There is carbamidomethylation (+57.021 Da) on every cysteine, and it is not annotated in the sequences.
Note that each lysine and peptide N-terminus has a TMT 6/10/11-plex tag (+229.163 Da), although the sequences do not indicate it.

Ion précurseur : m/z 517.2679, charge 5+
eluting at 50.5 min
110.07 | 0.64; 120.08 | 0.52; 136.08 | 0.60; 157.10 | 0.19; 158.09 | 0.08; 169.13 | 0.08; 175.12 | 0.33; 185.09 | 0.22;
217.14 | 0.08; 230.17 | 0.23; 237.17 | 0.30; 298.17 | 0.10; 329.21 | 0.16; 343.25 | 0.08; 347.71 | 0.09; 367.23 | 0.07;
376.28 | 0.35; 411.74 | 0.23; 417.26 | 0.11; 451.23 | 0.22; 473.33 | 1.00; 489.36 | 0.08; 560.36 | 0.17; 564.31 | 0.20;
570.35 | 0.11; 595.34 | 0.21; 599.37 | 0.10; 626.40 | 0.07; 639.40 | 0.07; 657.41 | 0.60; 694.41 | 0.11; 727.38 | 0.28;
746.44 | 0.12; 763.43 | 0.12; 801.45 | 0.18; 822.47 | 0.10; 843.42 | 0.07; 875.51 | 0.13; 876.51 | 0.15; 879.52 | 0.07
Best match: HVEVQVFGDHHGNAVYLFER
Match probability: 0.90
Also possible: none in contention
Precursor error: +0.1 ppm
Matched intensity: 47%
Source protein: Methylcrotonoyl-CoA carboxylase subunit alpha, mitochondrial (Mccc1, Q99MR8)
Protein's organism: Mus musculus
Measured neutral mass: 2581.303 Da
Order taken from the database: V2-E3, V6-N13, A14-V15, F18-E19
Ions assigned: imm. H = 110.07, imm. Y = 136.08, imm. F = 120.08, y1 = 175.12, y5 = 727.38, cleaved tag = 230.17, b5(2+) = 411.74, y3 = 451.23, b3 = 595.34, y4 = 564.31, b4 = 694.41, b5 = 822.47, b3(2+) = 298.17, b4(2+) = 347.71, y1-17 = 158.09, b1 = 367.23, b13(2+) = 843.42

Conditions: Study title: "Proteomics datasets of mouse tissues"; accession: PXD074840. organism=Mus musculus. Digestion of the proteins employed trypsin. Fragmentation: HCD; instrument: Orbitrap Exploris 240.